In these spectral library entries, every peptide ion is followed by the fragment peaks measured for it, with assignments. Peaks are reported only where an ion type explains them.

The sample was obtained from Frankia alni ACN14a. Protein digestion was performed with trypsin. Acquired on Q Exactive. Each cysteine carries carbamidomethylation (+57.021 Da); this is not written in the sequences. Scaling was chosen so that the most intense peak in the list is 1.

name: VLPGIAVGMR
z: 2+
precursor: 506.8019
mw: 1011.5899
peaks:
1. 800.446;0.38 y(8)
2. 703.392;0.34 y(7)
3. 646.371;0.13 y(6)
4. 533.287;0.31 y(5)
5. 462.250;0.14 y(4)
6. 400.726;0.48 y(8)++
7. 363.182;0.12 y(3)
8. 339.203;0.12 int(PGIA)
9. 268.165;0.17 int(LPG)
10. 213.160;0.15 b(2)
11. 185.165;0.45 a(2)
12. 175.119;0.34 y(1)
13. 158.091;0.05 y(1)-NH3
14. 86.097;1.00 imm(L/I)
15. 72.082;0.82 imm(V)
Match confidence: 0.99